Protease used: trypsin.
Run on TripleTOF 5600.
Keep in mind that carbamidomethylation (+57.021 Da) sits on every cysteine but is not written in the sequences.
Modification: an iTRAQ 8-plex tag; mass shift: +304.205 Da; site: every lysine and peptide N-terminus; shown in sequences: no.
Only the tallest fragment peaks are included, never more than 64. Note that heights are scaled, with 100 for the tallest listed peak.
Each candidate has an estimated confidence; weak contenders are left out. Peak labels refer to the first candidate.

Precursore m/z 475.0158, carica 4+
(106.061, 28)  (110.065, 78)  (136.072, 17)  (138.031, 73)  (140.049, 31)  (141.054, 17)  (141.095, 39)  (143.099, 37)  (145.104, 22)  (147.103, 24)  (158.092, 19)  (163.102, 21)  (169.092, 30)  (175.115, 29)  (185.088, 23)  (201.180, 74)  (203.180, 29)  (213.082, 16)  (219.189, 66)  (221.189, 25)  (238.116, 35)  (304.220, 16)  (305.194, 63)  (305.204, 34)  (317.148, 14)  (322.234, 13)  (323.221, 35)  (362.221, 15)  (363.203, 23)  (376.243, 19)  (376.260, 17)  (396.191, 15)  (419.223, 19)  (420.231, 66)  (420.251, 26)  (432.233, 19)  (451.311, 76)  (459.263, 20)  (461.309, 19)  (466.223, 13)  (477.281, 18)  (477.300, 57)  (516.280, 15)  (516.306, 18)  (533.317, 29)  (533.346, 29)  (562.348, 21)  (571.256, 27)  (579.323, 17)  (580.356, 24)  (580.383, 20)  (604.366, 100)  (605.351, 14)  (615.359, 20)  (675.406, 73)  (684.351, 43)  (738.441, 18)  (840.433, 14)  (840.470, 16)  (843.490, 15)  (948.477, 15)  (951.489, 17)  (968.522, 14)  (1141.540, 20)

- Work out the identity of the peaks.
  y1+ at 451.311, y2+ at 580.356, y4+ at 738.441, b2+ at 533.317, b3+ at 604.366, b4+ at 675.406, b6+ at 843.490, y2-H2O+ at 562.348

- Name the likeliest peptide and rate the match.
  DIAAPASASASAEK [0.99]

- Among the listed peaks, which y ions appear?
  y1, y2 and y4.

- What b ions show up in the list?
  b2, b3, b4 and b6.

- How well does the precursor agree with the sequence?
  The m/z calculates to 475.0176, so the error is -3.8 ppm.